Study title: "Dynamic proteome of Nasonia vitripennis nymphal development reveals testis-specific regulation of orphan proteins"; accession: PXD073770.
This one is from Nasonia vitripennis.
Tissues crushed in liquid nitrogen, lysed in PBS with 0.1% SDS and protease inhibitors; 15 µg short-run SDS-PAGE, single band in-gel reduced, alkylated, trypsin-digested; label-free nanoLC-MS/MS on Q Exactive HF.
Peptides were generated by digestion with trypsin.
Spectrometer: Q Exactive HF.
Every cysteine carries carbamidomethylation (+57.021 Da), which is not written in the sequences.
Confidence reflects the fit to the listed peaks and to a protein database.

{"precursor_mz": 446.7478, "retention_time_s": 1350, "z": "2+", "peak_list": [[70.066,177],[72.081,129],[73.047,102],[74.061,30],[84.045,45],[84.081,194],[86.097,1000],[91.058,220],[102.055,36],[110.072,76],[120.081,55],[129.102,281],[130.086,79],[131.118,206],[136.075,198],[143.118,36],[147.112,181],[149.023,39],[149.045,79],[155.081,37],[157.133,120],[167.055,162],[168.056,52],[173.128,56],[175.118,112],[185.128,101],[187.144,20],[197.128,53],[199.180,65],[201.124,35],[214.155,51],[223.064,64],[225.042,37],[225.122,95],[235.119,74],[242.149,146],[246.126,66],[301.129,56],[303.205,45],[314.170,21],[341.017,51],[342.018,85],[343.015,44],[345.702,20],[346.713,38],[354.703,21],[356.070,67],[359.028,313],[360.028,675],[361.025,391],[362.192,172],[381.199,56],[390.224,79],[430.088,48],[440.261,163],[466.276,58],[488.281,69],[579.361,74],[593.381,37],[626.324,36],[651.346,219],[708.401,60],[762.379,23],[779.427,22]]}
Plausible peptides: {"LQYANGVK": "98%"}
Modifications: none
Elemental formula: C40H65N11O12
Monoisotopic mass: 891.4814 Da
Precursor mass error: -0.4 ppm
Cleavages seen: 4 of 7
Precursor neutral mass: 891.481 Da
Order taken from the database: L1-Q2, A4-N5, G6-V7
Identified fragments:
Imm-V 72.08
Imm-Q-NH3 84.05
Imm-K-NH3 84.08
Imm-L/I 86.10
y1-H2O 129.10
y1-NH3 130.09
Imm-Y 136.08
y1 147.11
a2 214.16
b2-NH3 225.12
b2 242.15
y3 303.21
y5 488.28
y6 651.35
y7-NH3 762.38